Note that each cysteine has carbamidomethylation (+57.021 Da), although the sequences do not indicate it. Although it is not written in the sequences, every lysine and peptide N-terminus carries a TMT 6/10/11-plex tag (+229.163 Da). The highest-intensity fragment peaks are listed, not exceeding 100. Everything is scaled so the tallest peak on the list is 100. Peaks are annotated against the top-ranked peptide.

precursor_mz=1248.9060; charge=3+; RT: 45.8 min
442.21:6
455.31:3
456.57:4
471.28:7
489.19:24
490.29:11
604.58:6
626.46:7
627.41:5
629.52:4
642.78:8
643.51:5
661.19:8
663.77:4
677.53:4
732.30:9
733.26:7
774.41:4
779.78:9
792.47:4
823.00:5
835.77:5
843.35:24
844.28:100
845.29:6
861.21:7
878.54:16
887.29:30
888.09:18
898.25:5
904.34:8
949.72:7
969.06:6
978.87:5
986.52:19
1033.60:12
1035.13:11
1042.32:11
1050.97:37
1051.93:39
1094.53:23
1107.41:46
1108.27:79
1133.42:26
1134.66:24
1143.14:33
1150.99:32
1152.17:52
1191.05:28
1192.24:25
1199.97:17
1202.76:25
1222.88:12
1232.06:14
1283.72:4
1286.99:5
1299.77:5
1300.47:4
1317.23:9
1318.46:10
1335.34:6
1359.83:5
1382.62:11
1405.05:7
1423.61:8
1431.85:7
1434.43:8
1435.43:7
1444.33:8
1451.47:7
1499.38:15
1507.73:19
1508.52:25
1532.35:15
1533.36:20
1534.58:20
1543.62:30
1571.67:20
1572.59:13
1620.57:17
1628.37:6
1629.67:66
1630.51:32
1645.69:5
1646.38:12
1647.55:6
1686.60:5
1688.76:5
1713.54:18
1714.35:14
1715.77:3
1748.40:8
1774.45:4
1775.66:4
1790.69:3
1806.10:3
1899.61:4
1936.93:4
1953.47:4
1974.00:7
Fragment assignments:
m/z 471.28: y5-H2O
m/z 489.19: y5
m/z 626.46: b4-H2O
m/z 661.19: y7
m/z 732.30: y8
m/z 843.35: y9-H2O or b12(2+)
m/z 844.28: y9-NH3
m/z 845.29: y9-NH3 M+1
m/z 861.21: y9
m/z 887.29: b13(2+)
m/z 904.34: b6
m/z 986.52: b15(2+)
m/z 1033.60: b7
m/z 1050.97: b16(2+)
m/z 1107.41: b17(2+)
m/z 1143.14: y11
m/z 1150.99: b18(2+)
m/z 1283.72: b9
m/z 1317.23: y13
m/z 1532.35: y15
m/z 1571.67: b26(2+)
m/z 1628.37: b28-H3PO4(2+)
m/z 1645.69: y16
Leading candidate: LITSFLELHCLESPTELSQSSDS(ph)EAGDPASQS
Assignment confidence: very low, 35%
Other possibilities: LITSFLELHCLESPTELSQSS(ph)DSEAGDPASQS (very low, 30%); LITSFLELHCLESPTELSQS(ph)SDSEAGDPASQS (very low, 25%); LITSFLELHCLESPTELS(ph)QSSDSEAGDPASQS (very low, 5%)
Precursor neutral mass: 3743.696 Da

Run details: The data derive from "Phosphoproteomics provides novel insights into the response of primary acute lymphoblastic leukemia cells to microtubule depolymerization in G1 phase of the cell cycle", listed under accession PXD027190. Sample species: Homo sapiens. The study asks which protein expression and phosphorylation changes follow microtubule depolymerization by vincristine in G1-phase primary acute lymphoblastic leukemia cells. Elutriated G1 cells were treated with vehicle or vincristine for 12 h, with or without palbociclib pretreatment to block death induction, in biological triplicate and measured by TMT-multiplexed phosphoproteomics and total proteomics. Proteins were cut into peptides with trypsin. Instrument | Orbitrap Fusion Lumos. The fragment scans are low resolution (about ±0.5 m/z).